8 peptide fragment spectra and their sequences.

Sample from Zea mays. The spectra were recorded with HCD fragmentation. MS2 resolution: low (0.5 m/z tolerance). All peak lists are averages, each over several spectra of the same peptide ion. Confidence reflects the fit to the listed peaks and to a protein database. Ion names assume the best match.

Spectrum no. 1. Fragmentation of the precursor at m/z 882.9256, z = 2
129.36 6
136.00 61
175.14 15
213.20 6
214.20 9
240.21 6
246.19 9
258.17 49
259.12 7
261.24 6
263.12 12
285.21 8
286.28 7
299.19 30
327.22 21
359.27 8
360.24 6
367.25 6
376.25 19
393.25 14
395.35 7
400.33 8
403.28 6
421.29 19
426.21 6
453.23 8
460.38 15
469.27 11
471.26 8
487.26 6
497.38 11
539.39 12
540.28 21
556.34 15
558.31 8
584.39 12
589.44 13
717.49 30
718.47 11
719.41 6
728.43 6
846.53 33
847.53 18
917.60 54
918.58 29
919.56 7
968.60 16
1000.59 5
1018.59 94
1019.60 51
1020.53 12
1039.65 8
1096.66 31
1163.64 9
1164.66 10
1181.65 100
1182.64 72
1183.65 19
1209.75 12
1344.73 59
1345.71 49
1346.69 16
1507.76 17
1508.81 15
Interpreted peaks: 175.14 (y1), 246.19 (y2), 359.27 (y3), 460.38 (y4), 589.44 (y5), 717.49 (y6), 846.53 (y7), 917.60 (y8), 1018.59 (y9), 1181.65 (y10), 1344.73 (y11), 1507.76 (y12), 258.17 (b3), 421.29 (b4), 584.39 (b5), 1000.59 (y9-H2O), 1163.64 (y10-H2O), 1164.66 (y10-NH3), 240.21 (b3-H2O), 403.28 (b4-H2O), 393.25 (a4), 556.34 (a5), 136.00 (immonium Y), 718.47 (y6 iso1), 847.53 (y7 iso1), 918.58 (y8 iso1), 1019.60 (y9 iso1), 1182.64 (y10 iso1), 1345.71 (y11 iso1), 1508.81 (y12 iso1)
Proposed peptide: SGIYYYTAEQETLAR
Confidence: very strong, 99%

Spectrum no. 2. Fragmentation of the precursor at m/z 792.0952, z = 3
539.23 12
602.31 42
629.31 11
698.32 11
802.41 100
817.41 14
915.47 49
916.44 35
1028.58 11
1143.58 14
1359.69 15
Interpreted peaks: 602.31 (y5), 802.41 (y7), 915.47 (y8), 1028.58 (y9), 1143.58 (y10), 1359.69 (y12), 817.41 (b8), 698.32 (y6-NH3)
Proposed peptide: TSVSSLLEVVSEDLLSLNNNLK
Confidence: strong, 90%

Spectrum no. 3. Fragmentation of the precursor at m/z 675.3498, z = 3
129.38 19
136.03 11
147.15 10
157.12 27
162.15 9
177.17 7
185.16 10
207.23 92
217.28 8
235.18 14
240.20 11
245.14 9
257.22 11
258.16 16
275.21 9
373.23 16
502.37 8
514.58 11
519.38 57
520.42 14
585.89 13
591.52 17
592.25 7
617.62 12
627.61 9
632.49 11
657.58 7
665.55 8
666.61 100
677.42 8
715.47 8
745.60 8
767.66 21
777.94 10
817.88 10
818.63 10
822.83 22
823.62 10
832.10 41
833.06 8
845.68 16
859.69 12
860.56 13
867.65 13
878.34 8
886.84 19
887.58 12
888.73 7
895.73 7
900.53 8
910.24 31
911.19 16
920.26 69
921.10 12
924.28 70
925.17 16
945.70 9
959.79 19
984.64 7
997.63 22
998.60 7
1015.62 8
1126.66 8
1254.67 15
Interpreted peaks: 147.15 (y1), 275.21 (y2), 519.38 (y4), 632.49 (y5), 745.60 (y6), 373.23 (y6 2+), 860.56 (y7), 997.63 (y8), 617.62 (y10 2+), 666.61 (y11 2+), 767.66 (y13 2+), 895.73 (y15 2+), 235.18 (b2), 514.58 (b9 2+), 257.22 (y2-H2O), 258.16 (y2-NH3), 502.37 (y4-NH3), 217.28 (b2-H2O), 207.23 (a2), 520.42 (y4 iso1), 998.60 (y8 iso1)
Proposed peptide: SFQQSNVHVHDLLPFQK
Confidence: very strong, 99%

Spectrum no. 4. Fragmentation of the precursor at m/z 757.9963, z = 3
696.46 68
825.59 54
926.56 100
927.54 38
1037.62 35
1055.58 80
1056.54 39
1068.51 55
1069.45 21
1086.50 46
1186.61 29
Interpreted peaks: 696.46 (y6), 825.59 (y7), 926.56 (y8), 1055.58 (y9), 1186.61 (y10), 1086.50 (b10), 1037.62 (y9-H2O), 1068.51 (b10-H2O), 927.54 (y8 iso1), 1056.54 (y9 iso1), 1069.45 (b10-H2O iso1)
Proposed peptide: VHC(+57.02)AESGEESMETESVYSLK
Confidence: strong, 90%

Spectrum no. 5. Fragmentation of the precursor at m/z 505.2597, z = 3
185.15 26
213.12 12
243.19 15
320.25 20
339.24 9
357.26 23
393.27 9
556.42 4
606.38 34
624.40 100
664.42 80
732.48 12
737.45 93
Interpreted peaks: 624.40 (y5), 737.45 (y6), 664.42 (b6), 606.38 (y5-H2O), 320.25 (b3-H2O)
Proposed peptide: SIHNPDILENFSK
Confidence: strong, 90%

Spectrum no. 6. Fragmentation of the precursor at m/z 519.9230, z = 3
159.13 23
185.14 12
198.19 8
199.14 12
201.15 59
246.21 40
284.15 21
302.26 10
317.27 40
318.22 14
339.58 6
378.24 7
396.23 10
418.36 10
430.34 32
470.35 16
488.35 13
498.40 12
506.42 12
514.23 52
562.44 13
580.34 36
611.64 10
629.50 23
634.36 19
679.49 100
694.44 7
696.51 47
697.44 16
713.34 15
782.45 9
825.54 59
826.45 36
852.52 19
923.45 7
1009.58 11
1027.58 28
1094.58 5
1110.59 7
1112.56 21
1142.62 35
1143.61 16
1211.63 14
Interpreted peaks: 246.21 (y2), 317.27 (y3), 159.13 (y3 2+), 430.34 (y4), 696.51 (y6), 825.54 (y7), 1027.58 (y8), 1142.62 (y9), 679.49 (y11 2+), 201.15 (b2), 302.26 (b3), 339.58 (y6-H2O 2+), 1009.58 (y8-H2O), 1110.59 (b9-H2O), 284.15 (b3-H2O or y5 2+), 697.44 (y6 iso1), 826.45 (y7 iso1), 1143.61 (y9 iso1)
Proposed peptide: SLTNDW(+15.99)EEHLAVK
Confidence: very strong, 99%

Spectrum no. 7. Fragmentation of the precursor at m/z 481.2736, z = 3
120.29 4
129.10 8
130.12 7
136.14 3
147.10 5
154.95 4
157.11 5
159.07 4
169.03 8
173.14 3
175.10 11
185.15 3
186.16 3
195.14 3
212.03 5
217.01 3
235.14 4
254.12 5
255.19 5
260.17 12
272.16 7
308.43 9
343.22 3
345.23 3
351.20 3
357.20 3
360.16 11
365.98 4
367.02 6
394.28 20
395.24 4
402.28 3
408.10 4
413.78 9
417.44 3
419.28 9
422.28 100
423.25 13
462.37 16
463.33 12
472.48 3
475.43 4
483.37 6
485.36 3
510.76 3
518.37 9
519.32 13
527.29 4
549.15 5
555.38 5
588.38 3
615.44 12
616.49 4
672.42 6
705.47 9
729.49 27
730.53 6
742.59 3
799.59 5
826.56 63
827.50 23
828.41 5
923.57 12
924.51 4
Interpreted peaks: 175.10 (y1), 272.16 (y2), 419.28 (y3), 518.37 (y4), 615.44 (y5), 308.43 (y5 2+), 672.42 (y6), 729.49 (y7), 826.56 (y8), 413.78 (y8 2+), 923.57 (y9), 462.37 (y9 2+), 351.20 (b3), 422.28 (b4), 519.32 (b5), 157.11 (y1-H2O), 255.19 (y2-NH3), 402.28 (y3-NH3), 394.28 (a4), 423.25 (b4 iso1), 730.53 (y7 iso1)
Proposed peptide: RPPAPPPGGPVFPR
Confidence: very strong, 99%

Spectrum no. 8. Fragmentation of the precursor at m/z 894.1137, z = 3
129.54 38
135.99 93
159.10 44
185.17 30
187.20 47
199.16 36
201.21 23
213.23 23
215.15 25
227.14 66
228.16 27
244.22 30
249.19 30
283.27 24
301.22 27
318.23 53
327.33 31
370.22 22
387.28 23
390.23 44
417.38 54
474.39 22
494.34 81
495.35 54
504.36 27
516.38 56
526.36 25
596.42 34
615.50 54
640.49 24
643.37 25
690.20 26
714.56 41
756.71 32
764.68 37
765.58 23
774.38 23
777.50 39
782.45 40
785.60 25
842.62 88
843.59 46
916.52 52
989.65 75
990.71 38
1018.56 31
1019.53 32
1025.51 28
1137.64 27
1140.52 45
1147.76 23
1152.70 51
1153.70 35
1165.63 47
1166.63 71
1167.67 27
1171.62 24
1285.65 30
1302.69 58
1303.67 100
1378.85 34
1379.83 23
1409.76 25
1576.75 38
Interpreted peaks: 318.23 (y3), 417.38 (y4), 516.38 (y5), 615.50 (y6), 714.56 (y7), 785.60 (y8), 842.62 (y9), 989.65 (y10), 1152.70 (y11), 1378.85 (y13), 690.20 (y13 2+), 1147.76 (y21 2+), 387.28 (b4), 640.49 (b7), 777.50 (b8), 1302.69 (b12), 301.22 (y3-NH3), 370.22 (b4-NH3), 1171.62 (b11-NH3), 135.99 (immonium Y), 843.59 (y9 iso1), 990.71 (y10 iso1), 1153.70 (y11 iso1), 1379.83 (y13 iso1)
Proposed peptide: TGNNPGVHPQWNPEYFGAVVVVNGK
Confidence: very strong, 99%